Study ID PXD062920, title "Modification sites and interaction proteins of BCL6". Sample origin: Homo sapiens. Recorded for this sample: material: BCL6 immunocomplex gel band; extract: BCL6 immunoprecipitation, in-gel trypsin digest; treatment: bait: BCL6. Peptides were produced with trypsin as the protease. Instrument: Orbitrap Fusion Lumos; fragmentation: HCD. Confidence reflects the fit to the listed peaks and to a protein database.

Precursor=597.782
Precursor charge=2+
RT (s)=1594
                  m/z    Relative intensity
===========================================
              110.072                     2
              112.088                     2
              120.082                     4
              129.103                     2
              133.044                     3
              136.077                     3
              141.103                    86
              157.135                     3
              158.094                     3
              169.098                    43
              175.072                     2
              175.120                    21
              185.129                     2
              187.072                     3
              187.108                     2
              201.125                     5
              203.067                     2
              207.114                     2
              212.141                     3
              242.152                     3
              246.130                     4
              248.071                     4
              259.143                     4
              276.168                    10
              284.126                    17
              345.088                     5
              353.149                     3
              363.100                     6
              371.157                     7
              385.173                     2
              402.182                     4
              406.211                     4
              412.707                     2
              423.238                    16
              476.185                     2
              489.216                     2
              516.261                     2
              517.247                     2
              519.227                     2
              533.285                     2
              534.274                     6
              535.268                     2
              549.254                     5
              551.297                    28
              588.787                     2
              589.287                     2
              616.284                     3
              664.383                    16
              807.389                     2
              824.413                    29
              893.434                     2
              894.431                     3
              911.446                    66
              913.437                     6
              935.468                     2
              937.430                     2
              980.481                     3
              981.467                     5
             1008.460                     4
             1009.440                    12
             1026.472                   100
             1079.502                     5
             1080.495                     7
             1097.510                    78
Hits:
1. PADSC(cam)IQFTR: almost certain
Mods: carbamidomethylation on C5
Elemental formula: C50H79N15O17S
Share of listed intensity explained: 89%
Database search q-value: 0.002
Protein match: B-cell lymphoma 6 protein (BCL6, P41182)
Location: 4-13
Organism: Homo sapiens
Order not fixed by the main ion series: none
Fragment annotation: {"immonium R-NH3": 112.088, "immonium F": 120.082, "immonium C(cam)": 133.044, "a2+": 141.103, "y1-NH3+": 158.094, "b2+": 169.098, "int(DS-CO)": 175.072, "y1+": 175.120, "int(AD)": 187.072, "int(DS)": 203.067, "int(IQ)": 242.152, "int(SC(cam))": 248.071, "y2-NH3+": 259.143, "y2+": 276.168, "b3+": 284.126, "int(DSC(cam)-H2O)": 345.088, "b4-H2O+": 353.149, "int(DSC(cam))": 363.100, "b4+": 371.157, "int(C(cam)IQ)": 402.182, "y3-NH3+": 406.211, "y6++": 412.707, "y3+": 423.238, "int(DSC(cam)I)": 476.185, "int(SC(cam)IQ)": 489.216, "y4-H2O+": 533.285, "y4-NH3+": 534.274, "y9++": 549.254, "y4+": 551.297, "y5+": 664.383, "y6-NH3+": 807.389, "y6+": 824.413, "y7-H2O+": 893.434, "y7+": 911.446, "y8-H2O+": 1008.460, "y8-NH3+": 1009.440, "y8+": 1026.472, "y9-H2O+": 1079.502, "y9+": 1097.510}